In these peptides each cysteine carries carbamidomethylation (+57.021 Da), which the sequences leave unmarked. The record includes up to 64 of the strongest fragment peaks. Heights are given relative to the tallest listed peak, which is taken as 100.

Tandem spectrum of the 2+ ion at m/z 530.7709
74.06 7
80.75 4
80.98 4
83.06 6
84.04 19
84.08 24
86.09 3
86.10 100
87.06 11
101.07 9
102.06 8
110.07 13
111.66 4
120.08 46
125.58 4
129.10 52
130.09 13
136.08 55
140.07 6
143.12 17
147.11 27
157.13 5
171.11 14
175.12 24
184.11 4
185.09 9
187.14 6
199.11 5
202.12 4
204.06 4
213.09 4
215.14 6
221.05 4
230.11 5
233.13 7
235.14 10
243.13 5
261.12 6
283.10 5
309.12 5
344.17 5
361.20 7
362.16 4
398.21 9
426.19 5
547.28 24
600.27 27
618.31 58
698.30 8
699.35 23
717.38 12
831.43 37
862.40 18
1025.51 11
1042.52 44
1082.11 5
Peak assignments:
* 175.12 = y1 +R
* 361.20 = y2 +W
* 547.28 = y3 +W
* 618.31 = y4 +A
* 717.38 = y5 +V
* 831.43 = y6 +N
* 230.11 = b2 +QT
* 344.17 = y2-17
* 213.09 = b2-17
* 101.07 = a1
* 202.12 = a2
* 74.06 = imm T
* 84.04 = imm Q-17
* 87.06 = imm N
Proposed peptide: QTNVAWWR
Posterior probability: 99%
Calculated mass: 1059.5250 Da | Share of listed intensity explained: 26% | Organism: Flavobacterium johnsoniae | Observed mass: 1059.527 Da | Order taken from the database: Q1-T2

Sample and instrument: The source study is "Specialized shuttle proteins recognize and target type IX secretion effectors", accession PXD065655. Species of origin: Flavobacterium johnsoniae. Experimental condition: strain: CJ1827 (streptomycin-resistant derivative of ATCC 17061); material: cell lysate; medium: Casitone Yeast Extract (CYE); extract: anti-GFP co-immunoprecipitation after DSSO cross-linking. Digestion enzyme: trypsin. The mass spectrometer used for acquisition was Q Exactive Plus. Where isotope peaks gave a fragment's charge, it was converted to its singly charged m/z.